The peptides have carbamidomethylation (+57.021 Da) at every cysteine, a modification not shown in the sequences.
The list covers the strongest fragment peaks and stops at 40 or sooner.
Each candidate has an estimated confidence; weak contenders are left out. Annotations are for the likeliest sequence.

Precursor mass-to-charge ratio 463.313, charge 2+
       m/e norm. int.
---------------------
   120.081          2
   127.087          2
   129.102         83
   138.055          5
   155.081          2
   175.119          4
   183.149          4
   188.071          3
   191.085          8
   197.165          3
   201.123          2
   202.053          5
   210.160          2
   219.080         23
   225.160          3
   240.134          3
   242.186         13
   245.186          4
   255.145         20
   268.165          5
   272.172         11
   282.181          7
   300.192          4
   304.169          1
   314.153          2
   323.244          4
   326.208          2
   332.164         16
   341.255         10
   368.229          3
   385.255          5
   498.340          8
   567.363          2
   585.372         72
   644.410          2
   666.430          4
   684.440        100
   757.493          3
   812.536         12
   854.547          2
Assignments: y1 = 175.12, internal SI = 201.12, b2-NH3 = 225.16, b2 = 242.19, y2-NH3 = 255.15, y2 = 272.17, internal VSI-H2O = 282.18, internal VSI = 300.19, b3-H2O = 323.24, b3 = 341.26, y3-NH3 = 368.23, y3 = 385.26, y4 = 498.34, y5-H2O = 567.36, y5 = 585.37, y6-H2O = 666.43, y6 = 684.44, y7 = 812.54
Call: LKVSIIPR
Estimated probability: 99%
PTMs: none
Molecular formula: C43H80N12O10
Share of listed intensity explained: 61%
Cleavages seen: 7 of 7
Protein match: AFG3-like protein spg-7 (spg-7, Q9N3T5)
Protein positions: 577-584
Measured neutral mass: 924.611 Da
Residues the ladder does not order: none

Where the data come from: The sample is from Caenorhabditis elegans. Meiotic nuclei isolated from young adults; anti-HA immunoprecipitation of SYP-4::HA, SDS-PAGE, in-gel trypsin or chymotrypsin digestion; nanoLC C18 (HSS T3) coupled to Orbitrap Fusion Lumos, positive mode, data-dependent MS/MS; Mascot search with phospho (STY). Sample details: strain: syp-4::ha(ie29); gfp::cosa-1(meIs8); genotype: HA-tagged SYP-4, GFP-tagged COSA-1; material: meiotic nuclei from germline; time: young adult (48 hours after L1); medium: peptone-enriched nematode growth medium with E. coli OP50; treatment: bait: anti-HA antibody (SYP-4::HA); extract: anti-HA immunoprecipitation, in-gel digestion. Cleaved with chymotrypsin.